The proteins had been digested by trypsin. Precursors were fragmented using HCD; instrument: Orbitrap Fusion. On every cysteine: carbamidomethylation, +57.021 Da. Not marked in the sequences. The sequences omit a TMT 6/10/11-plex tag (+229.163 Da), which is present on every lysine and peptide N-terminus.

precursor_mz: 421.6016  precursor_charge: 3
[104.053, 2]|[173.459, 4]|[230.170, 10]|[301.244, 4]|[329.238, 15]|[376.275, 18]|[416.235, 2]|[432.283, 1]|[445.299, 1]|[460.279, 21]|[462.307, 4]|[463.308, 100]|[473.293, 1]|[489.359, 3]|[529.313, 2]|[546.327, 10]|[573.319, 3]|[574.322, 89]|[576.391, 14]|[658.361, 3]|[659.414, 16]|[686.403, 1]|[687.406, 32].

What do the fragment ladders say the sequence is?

With a charge of 3+, the precursor at m/z 421.6016 amounts to 1261.783 Da as a neutral molecule.

y series, reading in from the C-terminus, initial value water plus a proton (19.018):
y1 376.275: +357.257 = K(+229.16)
y2 463.308: +87.033 = S
y3 576.391: +113.083 = L/I
Subtracting the last y ion from MH+: 686.40 = residues not identified by this step

For the b series, read from the N-terminus and start from a proton (1.007):
b1 329.238: +328.231 = V with the terminal +229.16
b2 460.279: +131.041 = M
b3 574.322: +114.043 = N
b4 687.406: +113.084 = L/I
The last b ion falls 557.37 short of MH+ minus water, which corresponds to residues not identified by this step

Peptide match VMNLISK; calc. mass 1261.783 Da. The steps do not tell L from I, so the letters chosen there are not shown by the ladders.

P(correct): 99%
Labelled peaks: 104.05 is M immonium | 230.17 is tag ion | 301.24 is a1 | 329.24 is b1 | 376.28 is y1 | 432.28 is a2 | 445.30 is y2-H2O | 460.28 is b2 | 463.31 is y2 | 546.33 is a3 | 574.32 is b3 | 576.39 is y3 | 659.41 is a4 | 687.41 is b4